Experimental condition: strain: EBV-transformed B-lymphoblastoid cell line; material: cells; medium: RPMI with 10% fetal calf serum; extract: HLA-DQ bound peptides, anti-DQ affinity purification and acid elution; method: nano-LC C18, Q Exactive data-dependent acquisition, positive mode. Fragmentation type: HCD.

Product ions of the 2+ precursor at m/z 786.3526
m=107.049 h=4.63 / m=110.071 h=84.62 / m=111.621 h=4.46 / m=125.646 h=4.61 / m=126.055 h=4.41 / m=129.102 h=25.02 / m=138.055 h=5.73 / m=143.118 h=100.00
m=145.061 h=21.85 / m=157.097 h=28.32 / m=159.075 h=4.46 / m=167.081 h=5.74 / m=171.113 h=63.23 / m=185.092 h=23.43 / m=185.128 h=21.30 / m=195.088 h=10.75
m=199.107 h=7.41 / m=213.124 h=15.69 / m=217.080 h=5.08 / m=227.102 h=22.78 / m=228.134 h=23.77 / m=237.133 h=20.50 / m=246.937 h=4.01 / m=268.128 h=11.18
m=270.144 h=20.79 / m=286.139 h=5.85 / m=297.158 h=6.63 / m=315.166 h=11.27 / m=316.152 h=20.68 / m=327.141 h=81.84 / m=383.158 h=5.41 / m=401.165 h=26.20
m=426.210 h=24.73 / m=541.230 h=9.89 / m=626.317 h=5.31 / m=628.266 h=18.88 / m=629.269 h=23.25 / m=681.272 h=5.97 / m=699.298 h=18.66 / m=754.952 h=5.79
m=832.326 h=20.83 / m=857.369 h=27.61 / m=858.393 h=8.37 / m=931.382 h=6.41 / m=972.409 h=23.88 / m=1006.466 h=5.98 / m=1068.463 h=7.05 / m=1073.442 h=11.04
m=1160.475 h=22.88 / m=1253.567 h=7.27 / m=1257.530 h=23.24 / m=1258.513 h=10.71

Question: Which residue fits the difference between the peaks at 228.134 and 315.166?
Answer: The two peaks differ by 87.032; this matches serine (S), residue mass 87.032.

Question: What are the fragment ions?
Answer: imm H at 110.071; a(2) at 143.118; internal GS at 145.061; internal SP-CO at 157.097; internal AS at 159.075; internal SP-H2O at 167.081; b(2) at 171.113; internal SP at 185.092; internal HG at 195.088; internal TD at 217.080; b(3) at 228.134; internal VH at 237.133; internal PST-H2O at 268.128; internal PST at 286.139; b(4)-H2O at 297.158; b(4) at 315.166; y(3) at 327.141; internal PSTD at 401.165; y(4) at 426.210; y(5) at 541.230; y(6) at 628.266; y(13)^2 at 629.269; y(7) at 699.298; y(9) at 857.369; y(10) at 972.409; y(11) at 1073.442; y(12) at 1160.475; y(13) at 1257.530

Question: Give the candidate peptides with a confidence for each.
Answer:
#1 GIGSPSTDASASDVHGN	99%